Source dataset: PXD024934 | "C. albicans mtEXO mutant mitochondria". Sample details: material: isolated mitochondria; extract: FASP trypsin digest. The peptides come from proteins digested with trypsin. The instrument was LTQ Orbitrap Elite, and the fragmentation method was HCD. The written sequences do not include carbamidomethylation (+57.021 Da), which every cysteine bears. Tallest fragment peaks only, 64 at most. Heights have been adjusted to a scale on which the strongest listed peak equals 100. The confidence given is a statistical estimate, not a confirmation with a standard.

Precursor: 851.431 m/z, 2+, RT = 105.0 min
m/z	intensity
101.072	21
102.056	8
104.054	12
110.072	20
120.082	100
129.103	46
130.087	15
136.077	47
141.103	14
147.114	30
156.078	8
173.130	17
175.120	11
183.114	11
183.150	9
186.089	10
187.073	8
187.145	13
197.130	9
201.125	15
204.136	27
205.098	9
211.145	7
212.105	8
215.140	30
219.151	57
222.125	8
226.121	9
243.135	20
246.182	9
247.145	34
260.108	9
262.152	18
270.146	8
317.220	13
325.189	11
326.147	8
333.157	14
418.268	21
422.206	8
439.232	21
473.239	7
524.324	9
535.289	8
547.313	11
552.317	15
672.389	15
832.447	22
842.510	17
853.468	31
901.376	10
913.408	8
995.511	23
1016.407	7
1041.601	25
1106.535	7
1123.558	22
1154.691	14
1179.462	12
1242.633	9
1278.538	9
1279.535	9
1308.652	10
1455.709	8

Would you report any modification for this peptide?
No, none to report.

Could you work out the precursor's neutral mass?
Neutral mass = 2 × (m/z − 1.00728) = 1700.847 Da.

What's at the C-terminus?
Lysine, i.e. K.

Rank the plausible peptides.
1) FVFGQQYGEVETLGK: confident

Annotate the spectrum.
101.072 Q immonium, 102.056 E immonium, 120.082 F immonium, 129.103 y1-H2O, 130.087 y1-NH3, 136.077 Y immonium, 147.114 y1, 186.089 internal-GQ, 187.073 internal-GE, 187.145 internal-TL-CO, 197.130 internal-TL-H2O, 204.136 y2, 205.098 internal-FG, 215.140 internal-TL, 219.151 a2, 247.145 b2, 317.220 y3, 333.157 internal-FGQ, 418.268 y4, 547.313 y5, 832.447 y8, 995.511 y9, 1106.535 y10-NH3, 1308.652 y12, 1455.709 y13

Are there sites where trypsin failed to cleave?
Zero.

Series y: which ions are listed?
y1, y2, y3, y4, y5, y8, y9, y12 and y13.